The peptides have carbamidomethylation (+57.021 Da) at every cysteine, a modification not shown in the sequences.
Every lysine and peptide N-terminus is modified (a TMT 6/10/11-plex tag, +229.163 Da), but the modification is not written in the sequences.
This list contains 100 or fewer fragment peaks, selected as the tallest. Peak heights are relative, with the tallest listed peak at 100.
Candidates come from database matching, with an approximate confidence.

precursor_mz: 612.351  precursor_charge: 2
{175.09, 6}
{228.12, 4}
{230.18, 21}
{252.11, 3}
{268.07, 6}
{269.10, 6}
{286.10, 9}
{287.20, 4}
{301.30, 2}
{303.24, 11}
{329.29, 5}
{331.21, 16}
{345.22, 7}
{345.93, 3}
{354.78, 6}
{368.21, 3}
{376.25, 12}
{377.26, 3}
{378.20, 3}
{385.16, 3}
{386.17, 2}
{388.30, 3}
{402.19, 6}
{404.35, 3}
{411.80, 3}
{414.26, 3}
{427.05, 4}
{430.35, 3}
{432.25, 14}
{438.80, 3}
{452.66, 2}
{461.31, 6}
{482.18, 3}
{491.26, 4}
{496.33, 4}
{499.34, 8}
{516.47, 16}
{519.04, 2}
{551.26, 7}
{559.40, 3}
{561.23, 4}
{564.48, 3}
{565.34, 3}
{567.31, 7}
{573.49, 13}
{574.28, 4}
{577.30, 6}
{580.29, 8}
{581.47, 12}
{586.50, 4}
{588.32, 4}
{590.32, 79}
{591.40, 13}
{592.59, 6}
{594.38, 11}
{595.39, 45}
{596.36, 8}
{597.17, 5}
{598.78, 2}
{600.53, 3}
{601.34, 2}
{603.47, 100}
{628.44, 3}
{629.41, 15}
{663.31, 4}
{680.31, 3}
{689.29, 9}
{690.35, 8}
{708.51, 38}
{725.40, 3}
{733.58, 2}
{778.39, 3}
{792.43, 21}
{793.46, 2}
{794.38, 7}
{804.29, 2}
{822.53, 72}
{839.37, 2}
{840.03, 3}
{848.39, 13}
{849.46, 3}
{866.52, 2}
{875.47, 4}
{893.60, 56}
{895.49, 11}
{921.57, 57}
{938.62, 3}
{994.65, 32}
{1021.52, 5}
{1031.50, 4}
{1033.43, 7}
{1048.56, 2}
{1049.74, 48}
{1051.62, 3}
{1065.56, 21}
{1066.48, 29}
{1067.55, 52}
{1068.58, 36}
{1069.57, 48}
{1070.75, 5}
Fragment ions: y1 +R (175.09) | y3 +VQ (402.19) | y4 +N (516.47) | y5 +L (629.41) | y6 +Y (792.43) | y7 +T (893.60) | b1 +T (331.21) | b2 +T (432.25) | b3 +Y (595.39) | b4 +L (708.51) | b5 +N (822.53) | b6 +V (921.57) | b7 +Q (1049.74) | y2-NH3 (286.10) | y4-NH3 (499.34) | b2-H2O (414.26) | b3-H2O (577.30) | a2 (404.35) | a3 (567.31) | y2 or a1 (303.24) | precursor-H2O 2+ (603.47) | b3 isotope (596.36) | y6 isotope (793.46)
Putative IDs:
* TTYLNVQR 0.99
Modified residues: only the fixed ones; Formula: C51[13C]4H91N14[15N]O16; Monoisotopic mass: 1222.6873 Da; Intensity explained: 47%; Backbone bonds with an ion: 7 of 7; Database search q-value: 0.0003; Taxon: Homo sapiens; Specificity: one end was not made by the enzyme; Order taken from the database: none

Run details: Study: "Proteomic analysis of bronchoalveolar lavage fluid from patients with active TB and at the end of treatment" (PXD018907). Organism: Homo sapiens. Sample conditions: material: bronchoalveolar lavage fluid supernatant; mixed groups: active TB pretreatment and end of treatment in one TMT set; extract: albumin and IgG depleted, C18 StageTip fractionated peptides; fraction: fraction 5. The protease here was trypsin. Instrument = Orbitrap Fusion Lumos; fragmentation = CID. Fragment tolerance: 0.5 m/z.